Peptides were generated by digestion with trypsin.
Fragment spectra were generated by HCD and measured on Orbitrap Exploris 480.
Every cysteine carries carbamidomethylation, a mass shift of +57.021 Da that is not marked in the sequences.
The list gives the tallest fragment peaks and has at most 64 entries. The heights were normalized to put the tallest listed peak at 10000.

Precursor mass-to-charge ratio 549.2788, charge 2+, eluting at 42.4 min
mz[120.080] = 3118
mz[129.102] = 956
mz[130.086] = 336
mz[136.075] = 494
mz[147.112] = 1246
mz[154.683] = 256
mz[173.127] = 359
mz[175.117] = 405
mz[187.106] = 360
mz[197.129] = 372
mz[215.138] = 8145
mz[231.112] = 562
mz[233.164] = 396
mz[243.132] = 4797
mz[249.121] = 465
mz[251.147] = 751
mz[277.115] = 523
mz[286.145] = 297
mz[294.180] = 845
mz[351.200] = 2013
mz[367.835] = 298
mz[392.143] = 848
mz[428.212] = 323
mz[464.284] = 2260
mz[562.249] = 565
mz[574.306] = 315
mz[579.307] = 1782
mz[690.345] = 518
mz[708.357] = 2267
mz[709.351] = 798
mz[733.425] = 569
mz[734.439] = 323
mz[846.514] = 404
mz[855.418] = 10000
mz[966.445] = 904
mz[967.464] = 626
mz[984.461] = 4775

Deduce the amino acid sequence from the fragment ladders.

The uncharged mass of the precursor at m/z 549.2788 (2+) is 1096.543 Da.

y ions in order from the C-terminus, measured from water plus a proton (19.018):
y1 147.112: +128.094 = K
y2 294.180: +147.068 = F
y3 351.200: +57.020 = G
y4 464.284: +113.084 = L/I
y5 579.307: +115.023 = D
y6 708.357: +129.050 = E
y7 855.418: +147.061 = F
y8 984.461: +129.043 = E
Whole peptide (MH+) minus the last y ion: 113.09 = L/I

The peptide in the match is IEFEDLGFK, at 1096.544 Da by calculation. The ladders do not distinguish L from I.

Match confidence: near certain
Ion assignments: 120.080 Imm-F, 129.102 y1-H2O, 130.086 y1-NH3, 147.112 y1, 215.138 a2, 243.132 b2, 249.121 EF-CO internal, 277.115 EF internal, 294.180 y2, 351.200 y3, 392.143 FED internal, 428.212 y7^2, 464.284 y4, 579.307 y5, 690.345 y6-H2O, 708.357 y6, 855.418 y7, 966.445 y8-H2O, 984.461 y8